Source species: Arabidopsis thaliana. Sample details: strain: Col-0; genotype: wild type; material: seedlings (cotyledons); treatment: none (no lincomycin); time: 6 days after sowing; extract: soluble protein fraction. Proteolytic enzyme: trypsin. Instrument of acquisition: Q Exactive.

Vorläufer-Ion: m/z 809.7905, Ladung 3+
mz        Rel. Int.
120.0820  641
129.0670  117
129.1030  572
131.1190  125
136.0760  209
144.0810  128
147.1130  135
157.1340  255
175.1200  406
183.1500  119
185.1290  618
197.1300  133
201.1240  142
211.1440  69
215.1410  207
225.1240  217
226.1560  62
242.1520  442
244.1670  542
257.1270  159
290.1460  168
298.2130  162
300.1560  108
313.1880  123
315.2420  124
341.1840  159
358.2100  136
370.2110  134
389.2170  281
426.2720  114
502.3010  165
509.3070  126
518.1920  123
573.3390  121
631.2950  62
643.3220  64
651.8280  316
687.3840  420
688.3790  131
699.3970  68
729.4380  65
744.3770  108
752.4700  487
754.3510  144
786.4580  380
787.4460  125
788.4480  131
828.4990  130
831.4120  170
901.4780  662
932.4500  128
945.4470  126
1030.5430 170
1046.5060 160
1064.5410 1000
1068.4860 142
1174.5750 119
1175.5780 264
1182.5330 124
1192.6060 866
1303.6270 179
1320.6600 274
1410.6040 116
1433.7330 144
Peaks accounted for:
m/z 147.11: y1
m/z 244.17: y2
m/z 358.21: y3
m/z 752.47: y7
m/z 699.40: y12++
m/z 389.22: b3
m/z 502.30: b4
m/z 729.44: b6
m/z 828.50: b7
m/z 1030.54: b9
m/z 1433.73: b12
m/z 129.10: y1-H2O
m/z 226.16: y2-H2O
m/z 341.18: y3-NH3
m/z 788.45: parent-CH4SO+++
m/z 298.21: internal-LAL
m/z 509.31: internal-PLALN
m/z 120.08: Imm-F
Likeliest peptide: KLM(ox)LNLVSDFQQNKPLALNPK
Certainty: confident, 99%
PTMs: oxidation on M3
Monoisotopic mass: 2426.3356 Da
Matched intensity: 29%
Backbone bonds with an ion: 10 of 20
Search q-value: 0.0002
Observed mass: 2426.350 Da
Residues whose order the peaks leave open: K1-M3, N5-L6, S8-D9, F10-Q12, N13-K14, P15-L18